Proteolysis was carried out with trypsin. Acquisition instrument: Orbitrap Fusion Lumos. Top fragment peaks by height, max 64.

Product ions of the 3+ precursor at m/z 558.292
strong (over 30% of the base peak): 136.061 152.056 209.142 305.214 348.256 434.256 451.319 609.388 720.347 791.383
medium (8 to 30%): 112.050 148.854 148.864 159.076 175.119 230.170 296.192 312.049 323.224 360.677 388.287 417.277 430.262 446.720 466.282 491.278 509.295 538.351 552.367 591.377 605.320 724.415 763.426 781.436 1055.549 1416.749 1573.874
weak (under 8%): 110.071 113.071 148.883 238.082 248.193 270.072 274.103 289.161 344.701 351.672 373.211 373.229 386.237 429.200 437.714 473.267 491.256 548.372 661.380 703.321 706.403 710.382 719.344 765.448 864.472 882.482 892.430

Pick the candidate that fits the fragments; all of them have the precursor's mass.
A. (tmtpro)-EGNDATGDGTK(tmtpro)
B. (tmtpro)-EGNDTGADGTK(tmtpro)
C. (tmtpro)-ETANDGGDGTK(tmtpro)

Answer A: (tmtpro)-EGNDATGDGTK(tmtpro).

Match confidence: very high
Identified fragments: 159.076 internal-TG, 274.103 internal-TGD, 296.192 y3-18^2, 305.214 tag ion, 434.256 b1, 451.319 y1, 473.267 b2-18, 491.278 b2, 552.367 y2, 591.377 y3-18, 605.320 b3, 609.388 y3, 703.321 b4-17, 706.403 y4-18, 720.347 b4, 724.415 y4, 763.426 y5-18, 781.436 y5, 791.383 b5, 864.472 y6-18, 882.482 y6, 892.430 b6